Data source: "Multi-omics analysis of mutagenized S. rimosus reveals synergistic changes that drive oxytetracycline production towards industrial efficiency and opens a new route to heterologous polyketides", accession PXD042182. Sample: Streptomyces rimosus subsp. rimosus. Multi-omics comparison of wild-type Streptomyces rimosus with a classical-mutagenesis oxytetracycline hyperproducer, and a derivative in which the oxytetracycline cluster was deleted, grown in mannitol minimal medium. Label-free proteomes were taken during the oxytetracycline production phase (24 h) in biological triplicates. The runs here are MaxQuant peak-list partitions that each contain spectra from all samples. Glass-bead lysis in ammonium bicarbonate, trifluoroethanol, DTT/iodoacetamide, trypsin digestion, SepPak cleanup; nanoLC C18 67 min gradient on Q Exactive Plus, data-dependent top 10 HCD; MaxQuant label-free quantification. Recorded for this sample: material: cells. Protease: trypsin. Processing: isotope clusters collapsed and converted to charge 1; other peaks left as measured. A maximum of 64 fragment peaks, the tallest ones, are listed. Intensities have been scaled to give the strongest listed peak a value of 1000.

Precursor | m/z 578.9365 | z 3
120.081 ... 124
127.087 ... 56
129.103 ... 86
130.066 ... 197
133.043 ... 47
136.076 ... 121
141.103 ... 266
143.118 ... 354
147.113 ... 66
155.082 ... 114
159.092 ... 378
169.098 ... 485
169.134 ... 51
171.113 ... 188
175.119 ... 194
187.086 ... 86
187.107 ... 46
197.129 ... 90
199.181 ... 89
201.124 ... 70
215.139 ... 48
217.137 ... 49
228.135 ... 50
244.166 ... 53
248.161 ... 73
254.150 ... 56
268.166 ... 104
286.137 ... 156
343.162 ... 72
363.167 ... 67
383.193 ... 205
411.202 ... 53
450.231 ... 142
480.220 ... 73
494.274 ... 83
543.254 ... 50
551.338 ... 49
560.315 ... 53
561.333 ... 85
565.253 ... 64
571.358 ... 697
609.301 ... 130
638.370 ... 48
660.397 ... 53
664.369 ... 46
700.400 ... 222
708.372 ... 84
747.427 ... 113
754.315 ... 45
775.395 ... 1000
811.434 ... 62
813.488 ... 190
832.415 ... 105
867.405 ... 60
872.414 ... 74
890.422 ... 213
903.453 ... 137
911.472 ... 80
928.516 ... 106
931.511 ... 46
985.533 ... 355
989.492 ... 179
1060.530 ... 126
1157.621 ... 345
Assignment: EGAHMLDLC(+57.02)VDYVGR
Match confidence: 90%
PTMs: carbamidomethylation on C9
Chemical formula: C73H115N21O24S2
Theoretical neutral mass: 1733.7865 Da
Mass error: +0.7 ppm
Explained intensity: 8%
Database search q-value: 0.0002
Protein match: Methionine synthase (metH, A0ABY3Z9Q1)
Location: 385-399
Protein's organism: Streptomyces rimosus
Observed mass: 1733.788 Da
Stretches of unproven order: E1-D7, Y12-G14
Identified fragments: imm. C(cam) at 133.043; imm. Y at 136.076; y1+ at 175.119; y4+ at 494.274; y5+ at 609.301; y6+ at 708.372; b7+ at 754.315; b8+ at 867.405